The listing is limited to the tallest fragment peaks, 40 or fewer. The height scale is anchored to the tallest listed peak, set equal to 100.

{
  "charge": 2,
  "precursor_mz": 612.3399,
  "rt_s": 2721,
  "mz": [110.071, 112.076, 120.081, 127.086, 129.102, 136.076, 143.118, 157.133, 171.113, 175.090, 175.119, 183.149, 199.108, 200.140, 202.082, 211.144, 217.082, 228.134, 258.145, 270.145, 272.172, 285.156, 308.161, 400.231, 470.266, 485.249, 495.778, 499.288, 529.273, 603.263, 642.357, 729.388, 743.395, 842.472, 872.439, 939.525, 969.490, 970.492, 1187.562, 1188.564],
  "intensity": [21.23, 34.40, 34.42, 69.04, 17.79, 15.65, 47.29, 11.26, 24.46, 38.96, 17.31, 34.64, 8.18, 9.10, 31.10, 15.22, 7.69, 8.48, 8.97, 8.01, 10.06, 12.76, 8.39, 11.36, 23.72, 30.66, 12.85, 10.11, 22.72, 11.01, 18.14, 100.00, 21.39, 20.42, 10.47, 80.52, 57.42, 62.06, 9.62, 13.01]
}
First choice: GLNPISIEQPR - confident
Mods: none
Formula: C53H90N16O17
Precursor mass error: -1.4 ppm
Cleavages seen: 9 of 10
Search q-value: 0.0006
Precursor neutral mass: 1222.665 Da
Matched peaks: 143.118 a2+; 171.113 b2+; 175.119 y1+; 272.172 y2+; 285.156 b3+; 400.231 y3+; 470.266 y8++; 529.273 y4+; 642.357 y5+; 729.388 y6+; 842.472 y7+; 939.525 y8+

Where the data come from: Recorded for this sample: organism: Brassica napus; material: rapeseed protein isolate; extract: alkaline extraction, acid precipitation, soluble at pH 7.2, ultrafiltration 3 kDa. The digest was prepared with trypsin. Run on Orbitrap Exploris 480, fragmented with HCD.